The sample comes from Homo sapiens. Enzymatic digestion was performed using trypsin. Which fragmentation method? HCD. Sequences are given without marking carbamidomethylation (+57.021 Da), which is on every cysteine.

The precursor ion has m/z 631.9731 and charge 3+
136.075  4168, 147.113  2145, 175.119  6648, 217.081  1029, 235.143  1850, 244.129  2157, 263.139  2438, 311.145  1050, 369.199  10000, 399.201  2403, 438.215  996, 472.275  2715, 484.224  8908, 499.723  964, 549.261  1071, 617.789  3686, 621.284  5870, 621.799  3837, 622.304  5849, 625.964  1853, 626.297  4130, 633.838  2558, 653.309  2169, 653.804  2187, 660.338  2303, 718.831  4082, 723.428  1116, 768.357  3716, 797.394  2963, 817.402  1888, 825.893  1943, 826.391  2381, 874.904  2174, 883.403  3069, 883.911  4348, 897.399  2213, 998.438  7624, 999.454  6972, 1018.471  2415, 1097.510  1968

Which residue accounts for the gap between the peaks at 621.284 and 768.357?
Gap 147.073: phenylalanine (F), residue mass 147.068.

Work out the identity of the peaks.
{"y1": 175.119, "internal-DT": 217.081, "b2": 244.129, "y5^2": 311.145, "y3": 369.199, "b7^2": 399.201, "y4": 484.224, "y8^2": 499.723, "y9^2": 549.261, "y10^2": 617.789, "y5": 621.284, "parent-H2O^3": 625.964, "parent-NH3^3": 626.297, "y11^2": 653.309, "b6": 660.338, "y12^2": 718.831, "y6": 768.357, "b7": 797.394, "y14^2": 825.893, "y14^2 iso1": 826.391, "y15-NH3^2": 874.904, "y15^2": 883.403, "y15^2 iso1": 883.911, "y7": 897.399, "y8": 998.438, "y9": 1097.510}

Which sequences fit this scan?
1. KDTIMAHVTEFHN[Deamidated]GHR (99%)

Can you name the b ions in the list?
b2, b6 and b7.